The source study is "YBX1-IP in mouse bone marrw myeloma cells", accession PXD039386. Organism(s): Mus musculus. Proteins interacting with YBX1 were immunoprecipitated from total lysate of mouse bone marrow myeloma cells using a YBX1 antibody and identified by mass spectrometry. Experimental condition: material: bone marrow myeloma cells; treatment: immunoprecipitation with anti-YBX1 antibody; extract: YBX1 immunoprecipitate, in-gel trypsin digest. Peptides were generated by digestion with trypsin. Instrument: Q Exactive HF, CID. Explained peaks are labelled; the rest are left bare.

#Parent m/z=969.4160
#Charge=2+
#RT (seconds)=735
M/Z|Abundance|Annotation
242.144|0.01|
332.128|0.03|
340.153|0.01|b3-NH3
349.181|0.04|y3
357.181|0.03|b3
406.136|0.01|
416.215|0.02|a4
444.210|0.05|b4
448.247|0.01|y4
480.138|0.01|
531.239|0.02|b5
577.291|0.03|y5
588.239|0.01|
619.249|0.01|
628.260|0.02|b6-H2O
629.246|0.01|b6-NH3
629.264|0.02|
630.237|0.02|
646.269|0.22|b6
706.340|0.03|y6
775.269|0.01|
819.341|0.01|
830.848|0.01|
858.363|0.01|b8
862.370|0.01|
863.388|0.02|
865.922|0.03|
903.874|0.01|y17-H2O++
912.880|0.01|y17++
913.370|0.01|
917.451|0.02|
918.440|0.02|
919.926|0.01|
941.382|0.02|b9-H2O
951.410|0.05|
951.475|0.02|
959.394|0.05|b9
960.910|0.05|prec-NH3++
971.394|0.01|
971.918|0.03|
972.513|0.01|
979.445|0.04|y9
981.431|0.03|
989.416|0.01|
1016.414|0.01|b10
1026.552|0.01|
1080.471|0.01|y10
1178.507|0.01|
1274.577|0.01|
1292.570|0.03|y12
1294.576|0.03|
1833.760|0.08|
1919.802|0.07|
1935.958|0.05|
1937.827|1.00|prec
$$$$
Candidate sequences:
1. LQDSSDPDTGSEEEVSSR - firm
Modified residues: none
Explained intensity: 71%
Bonds covered: 12 of 17
Protein match: Rho guanine nucleotide exchange factor 2 (Arhgef2, Q60875)
Position in protein: 936-953
Organism: Mus musculus
Neutral mass: 1936.817 Da
Residues whose order the peaks leave open: Q2-D3, P7-D8, S11-E12, S16-R18